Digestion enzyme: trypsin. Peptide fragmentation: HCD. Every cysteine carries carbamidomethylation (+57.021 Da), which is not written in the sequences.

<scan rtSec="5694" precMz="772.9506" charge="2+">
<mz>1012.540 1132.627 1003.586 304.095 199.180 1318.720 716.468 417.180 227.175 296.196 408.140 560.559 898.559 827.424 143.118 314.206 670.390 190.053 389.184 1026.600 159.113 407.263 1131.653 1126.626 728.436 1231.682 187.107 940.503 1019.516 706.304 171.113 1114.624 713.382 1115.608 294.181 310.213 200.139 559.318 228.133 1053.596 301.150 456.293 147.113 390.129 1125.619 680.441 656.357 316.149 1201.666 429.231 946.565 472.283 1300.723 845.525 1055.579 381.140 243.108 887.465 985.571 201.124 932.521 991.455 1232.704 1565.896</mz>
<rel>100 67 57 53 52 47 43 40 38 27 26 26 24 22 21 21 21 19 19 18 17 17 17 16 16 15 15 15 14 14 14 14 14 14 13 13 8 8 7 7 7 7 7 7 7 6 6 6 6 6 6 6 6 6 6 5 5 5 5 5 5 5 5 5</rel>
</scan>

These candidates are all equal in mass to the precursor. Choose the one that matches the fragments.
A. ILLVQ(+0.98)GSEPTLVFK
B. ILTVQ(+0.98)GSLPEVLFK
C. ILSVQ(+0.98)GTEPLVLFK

C, peptide ILSVQ(+0.98)GTEPLVLFK.

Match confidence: 99%
Matched peaks: y1 (147.113), y2 (294.181), y3 (407.263), y6 (716.468), y7 (845.525), y8 (946.565), y9 (1003.586), y10 (1132.627), y11 (1231.682), y12 (1318.720), b2 (227.175), b3 (314.206), y9-18 (985.571), y10-18 (1114.624), y10-17 (1115.608), y12-18 (1300.723), b3-18 (296.196), a2 (199.180), internal PLV (310.213), internal SVQ(+0.98) (316.149), internal LSVQ(+0.98) (429.231)